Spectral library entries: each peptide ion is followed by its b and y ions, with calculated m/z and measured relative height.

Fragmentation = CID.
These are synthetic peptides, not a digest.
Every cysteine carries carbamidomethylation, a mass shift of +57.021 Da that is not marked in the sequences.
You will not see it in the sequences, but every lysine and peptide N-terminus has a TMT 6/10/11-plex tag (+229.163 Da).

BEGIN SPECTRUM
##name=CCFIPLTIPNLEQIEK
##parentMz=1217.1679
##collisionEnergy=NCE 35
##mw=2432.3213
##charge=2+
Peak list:
[376.276 0.04] (y(1))
[390.201 0.05] (b(1))
[505.318 0.06] (y(2))
[550.232 0.17] (b(2))
[618.402 0.05] (y(3))
[697.300 0.63] (b(3))
[746.461 0.08] (y(4))
[810.384 1.00] (b(4))
[812.480 0.03] (y(12)(2+))
[875.504 0.07] (y(5))
[907.437 0.04] (b(5))
[988.588 0.04] (y(6))
[1020.521 0.16] (b(6))
[1022.571 0.01] (y(15)(2+))
[1102.631 0.05] (y(7))
[1121.568 0.18] (b(7))
[1199.683 0.63] (y(8))
[1234.653 0.11] (b(8))
[1312.767 0.14] (y(9))
[1413.815 0.14] (y(10))
[1445.748 0.01] (b(10))
[1526.899 0.03] (y(11))
[1558.832 0.01] (b(11))
[1623.952 0.98] (y(12))
[1687.875 0.02] (b(12))
[1737.036 0.05] (y(13))
[1815.933 0.02] (b(13))
[1884.104 0.02] (y(14))
[1929.018 0.02] (b(14))
END SPECTRUM

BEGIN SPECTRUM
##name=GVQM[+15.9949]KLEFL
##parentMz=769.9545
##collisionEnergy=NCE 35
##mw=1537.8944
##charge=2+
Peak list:
[287.192 0.03] (b(1))
[386.260 0.09] (b(2))
[509.810 0.10] (b(5)(2+))
[513.299 0.01] (y(6)(2+))
[514.319 0.08] (b(3))
[521.297 0.01] (y(4))
[566.352 0.16] (b(6)(2+))
[630.873 1.00] (b(7)(2+))
[661.354 0.03] (b(4))
[704.407 0.47] (b(8)(2+))
[878.555 0.06] (y(5))
[1025.590 0.03] (y(6))
[1153.649 0.05] (y(7))
[1252.717 0.02] (y(8))
END SPECTRUM

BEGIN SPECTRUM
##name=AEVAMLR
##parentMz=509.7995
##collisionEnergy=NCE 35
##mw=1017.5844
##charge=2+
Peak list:
[175.119 0.27] (y(1))
[288.203 0.03] (y(2))
[301.207 0.11] (b(1))
[419.243 0.03] (y(3))
[430.250 0.32] (b(2))
[490.281 0.12] (y(4))
[529.318 0.16] (b(3))
[589.349 0.36] (y(5))
[600.355 0.66] (b(4))
[718.392 0.18] (y(6))
[731.396 1.00] (b(5))
[844.480 0.42] (b(6))
END SPECTRUM

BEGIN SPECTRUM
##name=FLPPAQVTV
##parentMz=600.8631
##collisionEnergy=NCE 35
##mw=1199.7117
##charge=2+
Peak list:
[219.134 0.29] (y(2))
[318.202 0.21] (y(3))
[377.239 0.07] (b(1))
[446.261 0.14] (y(4))
[490.323 1.00] (b(2))
[711.404 0.86] (y(7))
[755.465 0.21] (b(5))
[883.524 0.71] (b(6))
[982.592 0.79] (b(7))
END SPECTRUM

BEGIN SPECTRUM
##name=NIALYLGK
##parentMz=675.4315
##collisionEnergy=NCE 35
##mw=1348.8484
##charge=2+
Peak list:
[344.213 0.58] (b(1))
[376.276 0.17] (y(1))
[433.297 0.75] (y(2))
[457.297 0.62] (b(2))
[528.334 0.80] (b(3))
[546.381 0.67] (y(3))
[641.418 0.85] (b(4))
[709.445 0.92] (y(4))
[804.482 0.67] (b(5))
[822.529 0.64] (y(5))
[893.566 1.00] (y(6))
[917.566 0.42] (b(6))
[974.587 0.14] (b(7))
[1006.650 0.26] (y(7))
END SPECTRUM

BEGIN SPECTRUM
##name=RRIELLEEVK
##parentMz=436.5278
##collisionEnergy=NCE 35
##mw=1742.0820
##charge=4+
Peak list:
[238.176 0.05] (y(2)(2+))
[262.171 0.01] (b(4)(3+))
[299.866 0.01] (b(5)(3+))
[328.232 0.02] (b(3)(2+))
[337.561 0.05] (b(6)(3+))
[376.276 0.73] (y(1))
[380.575 0.28] (b(7)(3+))
[386.271 0.01] (b(1))
[392.753 0.02] (b(4)(2+))
[423.760 0.94] (y(5)(2+))
[449.295 0.01] (b(5)(2+))
[456.612 0.65] (b(9)(3+))
[475.344 0.17] (y(2))
[505.837 0.07] (b(6)(2+))
[570.359 0.18] (b(7)(2+))
[604.387 0.05] (y(3))
[634.880 1.00] (b(8)(2+))
END SPECTRUM

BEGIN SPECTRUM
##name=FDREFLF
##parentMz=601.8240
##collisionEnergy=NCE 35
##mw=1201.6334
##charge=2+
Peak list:
[279.170 0.05] (y(2))
[377.239 0.06] (b(1))
[389.208 0.25] (b(4)(2+))
[413.708 0.01] (y(6)(2+))
[462.742 0.53] (b(5)(2+))
[492.266 0.49] (b(2))
[519.284 1.00] (b(6)(2+))
[555.281 0.01] (y(4))
[648.367 0.03] (b(3))
[711.382 0.42] (y(5))
[777.409 0.02] (b(4))
[826.409 0.08] (y(6))
[924.478 0.08] (b(5))
[1037.562 0.06] (b(6))
END SPECTRUM